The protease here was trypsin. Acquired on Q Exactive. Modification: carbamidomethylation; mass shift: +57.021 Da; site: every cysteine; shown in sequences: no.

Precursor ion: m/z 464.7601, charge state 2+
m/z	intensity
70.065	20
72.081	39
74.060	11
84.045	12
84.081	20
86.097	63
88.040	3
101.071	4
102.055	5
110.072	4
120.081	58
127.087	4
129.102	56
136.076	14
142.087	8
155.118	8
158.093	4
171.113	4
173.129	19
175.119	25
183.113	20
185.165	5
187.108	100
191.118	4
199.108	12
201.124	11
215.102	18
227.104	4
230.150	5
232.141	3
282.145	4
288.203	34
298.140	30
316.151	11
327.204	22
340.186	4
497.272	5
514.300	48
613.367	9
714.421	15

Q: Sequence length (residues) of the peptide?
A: Length: 8 residues.

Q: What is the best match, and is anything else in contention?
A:
* DVTVPELR (secure)

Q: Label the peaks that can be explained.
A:
  70.065 imm(P)
  72.081 imm(V)
  74.060 imm(T)
  84.045 imm(E-H2O)
  86.097 imm(L/I)
  88.040 a1
  102.055 imm(E)
  158.093 y1-NH3
  173.129 int(VT-CO)
  175.119 y1
  183.113 int(VT-H2O)
  187.108 a2
  199.108 int(PE-CO)
  201.124 int(VT)
  215.102 b2
  227.104 int(PE)
  288.203 y2
  298.140 b3-H2O
  316.151 b3
  340.186 int(PEL)
  497.272 y4-NH3
  514.300 y4
  613.367 y5
  714.421 y6